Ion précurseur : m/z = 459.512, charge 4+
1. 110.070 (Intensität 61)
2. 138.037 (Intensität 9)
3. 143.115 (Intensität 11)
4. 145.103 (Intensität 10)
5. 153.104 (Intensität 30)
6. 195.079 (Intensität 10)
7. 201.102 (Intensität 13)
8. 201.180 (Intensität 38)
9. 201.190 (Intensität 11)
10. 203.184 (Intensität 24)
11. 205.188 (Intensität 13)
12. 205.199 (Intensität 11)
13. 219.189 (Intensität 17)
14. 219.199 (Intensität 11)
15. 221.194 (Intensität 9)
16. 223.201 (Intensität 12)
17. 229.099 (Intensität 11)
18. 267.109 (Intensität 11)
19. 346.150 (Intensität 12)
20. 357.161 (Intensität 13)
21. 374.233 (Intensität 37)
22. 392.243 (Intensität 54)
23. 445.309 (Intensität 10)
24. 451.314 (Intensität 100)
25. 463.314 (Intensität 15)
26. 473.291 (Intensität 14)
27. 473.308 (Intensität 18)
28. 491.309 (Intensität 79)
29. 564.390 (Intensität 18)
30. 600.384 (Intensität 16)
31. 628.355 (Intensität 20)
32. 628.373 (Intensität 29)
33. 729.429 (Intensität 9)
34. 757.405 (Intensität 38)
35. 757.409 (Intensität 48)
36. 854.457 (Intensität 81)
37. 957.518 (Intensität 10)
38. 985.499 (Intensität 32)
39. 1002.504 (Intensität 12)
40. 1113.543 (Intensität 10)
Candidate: [+304.2054]-SVHEPMQTGLK[+304.2054] (high, 99%)
Chemical formula: C66[13C]14H135N21[15N]2O23S | Calculated mass: 1834.0232 Da | Matched intensity: 60% | Neutral mass: 1834.019 Da | Order not fixed by the main ion series: T8-G9
Ions assigned:
451.314: y1
564.390: y2
392.243: b1
491.309: b2
628.373: b3
757.409: b4
854.457: b5
985.499: b6
1113.543: b7
473.308: b2-H2O
463.314: a2
201.102: internal PM-CO
229.099: internal PM
267.109: internal HE
357.161: internal PMQ
110.070: imm. H

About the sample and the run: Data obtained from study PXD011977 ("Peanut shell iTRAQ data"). Source species: Arachis hypogaea. Sample details: run type: fraction series; material: shell; extract: high-pH reversed-phase peptide fraction; itraq channels: mixed treatment conditions. Digestion enzyme: trypsin. Instrument | TripleTOF 5600.